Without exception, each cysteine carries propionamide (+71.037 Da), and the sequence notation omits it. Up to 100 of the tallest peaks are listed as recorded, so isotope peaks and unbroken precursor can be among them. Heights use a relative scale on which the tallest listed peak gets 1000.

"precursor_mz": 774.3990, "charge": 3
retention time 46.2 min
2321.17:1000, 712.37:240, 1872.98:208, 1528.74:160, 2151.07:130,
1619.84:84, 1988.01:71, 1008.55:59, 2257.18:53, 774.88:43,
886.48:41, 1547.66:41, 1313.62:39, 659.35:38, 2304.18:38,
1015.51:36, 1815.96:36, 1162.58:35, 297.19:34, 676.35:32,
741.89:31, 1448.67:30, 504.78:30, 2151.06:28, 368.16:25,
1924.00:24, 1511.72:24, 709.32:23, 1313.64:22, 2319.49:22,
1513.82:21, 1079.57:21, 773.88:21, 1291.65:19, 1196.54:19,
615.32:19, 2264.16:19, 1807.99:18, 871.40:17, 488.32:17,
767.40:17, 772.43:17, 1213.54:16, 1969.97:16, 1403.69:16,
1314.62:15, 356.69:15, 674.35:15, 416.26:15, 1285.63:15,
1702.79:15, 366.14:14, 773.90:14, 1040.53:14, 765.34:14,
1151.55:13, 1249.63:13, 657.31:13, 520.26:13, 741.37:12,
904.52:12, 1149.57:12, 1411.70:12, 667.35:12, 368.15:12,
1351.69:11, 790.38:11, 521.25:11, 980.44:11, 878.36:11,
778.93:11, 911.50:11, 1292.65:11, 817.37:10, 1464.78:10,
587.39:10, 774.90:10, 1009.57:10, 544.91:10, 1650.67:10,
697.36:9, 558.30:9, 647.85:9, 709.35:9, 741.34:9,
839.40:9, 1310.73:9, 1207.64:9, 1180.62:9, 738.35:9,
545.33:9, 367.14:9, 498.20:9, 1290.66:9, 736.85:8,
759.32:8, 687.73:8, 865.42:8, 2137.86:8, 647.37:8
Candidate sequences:
* GLYDGPVHEVM(+15.99)VPAKPGSGAPAR 99%
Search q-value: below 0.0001 | From protein: Dihydropyrimidinase-related protein 4 (DPYSL4, O14531) | Protein positions: 497-519 | Protein's organism: Homo sapiens | Observed mass: 2320.175 Da | Order not shown by the fragments: P6-V7, E9-V12, S18-R23
Peaks accounted for:
2321.17,precursor+
712.37,y(8)+
1872.98,y(19)+
2151.07,y(21)+
1619.84,y(16)+
1988.01,y(20)+
1008.55,y(11)+
1313.62,b(12)+
1815.96,y(18)+
297.19,internal PAK
741.89,y(15)++
504.78,y(11)++
1924.00,y(20)-CH4SO+
1196.54,b(11)-H2O+
615.32,y(7)+
2264.16,y(22)+
1969.97,y(20)-H2O+
1314.62,b(12)+ 13C
356.69,y(8)++
1285.63,a(12)+
1249.63,b(12)-CH4SO+
657.31,b(12)++
741.37,b(14)++
911.50,y(10)+
1464.78,y(15)-H2O+
1009.57,y(11)+ 13C
558.30,y(6)+
839.40,b(8)+

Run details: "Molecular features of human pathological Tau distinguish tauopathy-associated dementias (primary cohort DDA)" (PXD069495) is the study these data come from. The sample is from Homo sapiens. Sample conditions: material: cerebral cortex; clinical group: chronic traumatic encephalopathy; extract: sarkosyl-insoluble fraction. Proteolytic enzyme: trypsin. The peptides were measured on timsTOF Pro.